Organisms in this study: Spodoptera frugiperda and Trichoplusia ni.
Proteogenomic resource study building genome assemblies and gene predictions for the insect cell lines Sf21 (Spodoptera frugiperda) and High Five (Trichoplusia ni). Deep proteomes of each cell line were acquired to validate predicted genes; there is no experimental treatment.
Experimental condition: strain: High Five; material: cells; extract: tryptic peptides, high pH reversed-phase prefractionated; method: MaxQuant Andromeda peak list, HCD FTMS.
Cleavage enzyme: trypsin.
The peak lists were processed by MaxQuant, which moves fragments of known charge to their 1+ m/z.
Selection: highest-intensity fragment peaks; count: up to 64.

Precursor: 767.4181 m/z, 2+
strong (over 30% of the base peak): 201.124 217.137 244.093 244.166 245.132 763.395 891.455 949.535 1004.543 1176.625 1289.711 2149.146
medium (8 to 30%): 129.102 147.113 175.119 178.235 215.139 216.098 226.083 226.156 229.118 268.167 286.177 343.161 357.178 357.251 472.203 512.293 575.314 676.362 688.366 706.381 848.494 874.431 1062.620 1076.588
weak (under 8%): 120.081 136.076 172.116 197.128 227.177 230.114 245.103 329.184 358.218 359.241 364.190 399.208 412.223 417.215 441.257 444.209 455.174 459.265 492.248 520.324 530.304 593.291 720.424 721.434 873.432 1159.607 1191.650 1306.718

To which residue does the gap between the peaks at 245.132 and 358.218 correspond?
It works out to 113.086, which fits leucine or isoleucine (L/I) (residue mass 113.084).

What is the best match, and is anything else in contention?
{"MLLTALQSTSEALR": 0.99}

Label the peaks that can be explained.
[(175.119, "y1"), (359.241, "y3"), (575.314, "y5"), (676.362, "y6"), (763.395, "y7"), (891.455, "y8"), (1004.543, "y9"), (1176.625, "y11"), (1289.711, "y12"), (245.132, "b2"), (358.218, "b3"), (459.265, "b4"), (530.304, "b5"), (874.431, "y8-NH3"), (1159.607, "y11-NH3"), (441.257, "b4-H2O"), (512.293, "b5-H2O"), (217.137, "a2"), (197.128, "internal LT-H2O"), (215.139, "internal LT"), (216.098, "internal QS"), (227.177, "internal LL"), (268.167, "internal LTA-H2O"), (286.177, "internal LTA"), (329.184, "internal LQS")]

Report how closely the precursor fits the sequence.
Computed m/z 767.4189, giving -1.0 ppm error.

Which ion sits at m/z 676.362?
Ion y6 is the peak at m/z 676.362: the last 6 residues (TSEALR), charge 1+.

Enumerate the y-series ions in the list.
y1, y3, y5, y6, y7, y8, y9, y11 and y12.